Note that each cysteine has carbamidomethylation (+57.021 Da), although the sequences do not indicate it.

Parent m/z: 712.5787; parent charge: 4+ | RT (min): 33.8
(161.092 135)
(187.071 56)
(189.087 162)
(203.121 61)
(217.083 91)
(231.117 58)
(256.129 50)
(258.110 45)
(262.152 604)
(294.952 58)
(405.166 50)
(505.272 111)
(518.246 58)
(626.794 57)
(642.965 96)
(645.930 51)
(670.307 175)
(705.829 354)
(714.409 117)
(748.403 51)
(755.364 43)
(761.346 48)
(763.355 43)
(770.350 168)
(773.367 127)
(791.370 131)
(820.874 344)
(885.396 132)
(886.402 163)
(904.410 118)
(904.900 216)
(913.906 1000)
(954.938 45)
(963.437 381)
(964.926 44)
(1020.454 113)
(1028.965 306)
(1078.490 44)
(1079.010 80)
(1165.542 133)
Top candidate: TSSEISSVMVGETEASSSSQDKDKDSR, 0.99
PTMs: none
Elemental formula: C111H187N33O52S
Monoisotopic mass: 2846.2724 Da
Matched intensity: 87%
Taxon: Homo sapiens
Order not shown by the fragments: T1-S2, S3-E4, S6-V8, S18-D21, K22-D23, K24-D25, S26-R27
Labelled peaks: [(913.906, "y17++"), (262.152, "y2+"), (963.437, "y18++"), (705.829, "y13++"), (820.874, "y15++"), (1028.965, "y19++"), (904.900, "y17-H2O++"), (670.307, "y12++"), (770.350, "y14++"), (189.087, "b2+"), (161.092, "a2+"), (1165.542, "y10+"), (885.396, "y16++"), (791.370, "b8+"), (773.367, "b8-H2O+"), (904.410, "b9-H2O+"), (1020.454, "y19-NH3++"), (505.272, "y4+"), (217.083, "internal-SE"), (203.121, "internal-VM-CO"), (231.117, "internal-VM"), (518.246, "b5+"), (626.794, "y11++"), (187.071, "internal-GE"), (748.403, "y6+"), (405.166, "b4+"), (761.346, "y14-H2O++"), (954.938, "y18-NH3++"), (258.110, "b3-H2O+")]

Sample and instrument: Sampled organism(s): Homo sapiens. Ion dissociation was performed by HCD.